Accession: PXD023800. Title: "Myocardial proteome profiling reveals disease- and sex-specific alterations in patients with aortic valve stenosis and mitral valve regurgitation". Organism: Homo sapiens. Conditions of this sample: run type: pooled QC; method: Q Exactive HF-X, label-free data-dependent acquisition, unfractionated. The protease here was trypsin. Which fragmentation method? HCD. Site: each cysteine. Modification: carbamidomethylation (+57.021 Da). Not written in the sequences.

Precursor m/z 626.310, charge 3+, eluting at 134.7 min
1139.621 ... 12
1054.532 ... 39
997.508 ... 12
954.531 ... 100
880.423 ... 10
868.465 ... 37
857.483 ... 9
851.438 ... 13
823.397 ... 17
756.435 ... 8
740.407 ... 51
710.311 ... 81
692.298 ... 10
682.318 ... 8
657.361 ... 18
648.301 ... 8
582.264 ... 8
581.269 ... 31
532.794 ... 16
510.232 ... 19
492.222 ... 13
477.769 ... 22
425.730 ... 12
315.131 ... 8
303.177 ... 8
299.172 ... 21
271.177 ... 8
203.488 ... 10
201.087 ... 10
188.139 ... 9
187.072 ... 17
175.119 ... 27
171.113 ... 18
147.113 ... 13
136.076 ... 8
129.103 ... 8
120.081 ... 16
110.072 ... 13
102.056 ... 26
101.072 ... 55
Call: HADSVAELGEQID[Dehydrated]NLQR, 0.85
Mods: dehydration on D13
Chemical formula: C78H125N25O29
Monoisotopic mass: 1875.9075 Da
Cleavages seen: 9 of 16
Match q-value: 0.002
Annotation:
y1: 175.119
y2: 303.177
y6: 740.407
y7: 868.465
y8: 997.508
y9: 1054.532
b5: 510.232
b6: 581.269
b7: 710.311
b8: 823.397
b9: 880.423
y7-NH3: 851.438
y7-H2O²⁺: 425.730
b5-H2O: 492.222
b7-H2O: 692.298
a7: 682.318
int VA: 171.113
int AD: 187.072
int AE: 201.087
int GEQ: 315.131
immonium Q: 101.072
immonium E: 102.056
immonium H: 110.072